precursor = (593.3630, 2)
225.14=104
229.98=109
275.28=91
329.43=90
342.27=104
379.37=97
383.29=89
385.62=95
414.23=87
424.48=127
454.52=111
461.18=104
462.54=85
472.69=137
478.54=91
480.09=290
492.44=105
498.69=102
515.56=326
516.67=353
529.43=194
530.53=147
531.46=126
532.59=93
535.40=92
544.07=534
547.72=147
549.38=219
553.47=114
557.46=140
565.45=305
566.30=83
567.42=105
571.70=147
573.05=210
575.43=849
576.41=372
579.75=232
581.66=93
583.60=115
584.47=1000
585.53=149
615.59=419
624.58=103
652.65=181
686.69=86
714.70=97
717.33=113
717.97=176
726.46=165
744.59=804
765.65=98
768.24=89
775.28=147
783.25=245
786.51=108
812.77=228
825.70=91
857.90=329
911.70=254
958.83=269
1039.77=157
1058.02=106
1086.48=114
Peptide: VGATLEVIQKK
Match probability: 0.99
Close rivals: none found
Mods: none
Formula: C53H96N14O16
Theoretical neutral mass: 1184.7129 Da
Precursor error: -1.2 ppm
Explained intensity: 42%
Cleavages seen: 9 of 10
Specificity: one end was not made by the enzyme
Fragment matches:
584.47 → prec-H2O(2+)
744.59 → y6
544.07 → y10(2+)
615.59 → y5
516.67 → y4
857.90 → y7
515.56 → y9(2+)
480.09 → y8(2+)
958.83 → y8
911.70 → b9
1039.77 → b10
424.48 → b5-H2O
553.47 → b6-H2O
765.65 → b8-H2O
275.28 → y2
329.43 → b4

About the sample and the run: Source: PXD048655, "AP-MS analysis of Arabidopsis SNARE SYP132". The sample comes from Arabidopsis thaliana. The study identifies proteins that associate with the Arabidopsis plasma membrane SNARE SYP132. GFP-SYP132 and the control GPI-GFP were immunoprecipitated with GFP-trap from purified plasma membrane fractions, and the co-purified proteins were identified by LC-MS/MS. The peptides result from digestion with trypsin. These are CID spectra acquired on LTQ Orbitrap Elite. Low-resolution MS/MS; allow 0.5 m/z on fragment masses.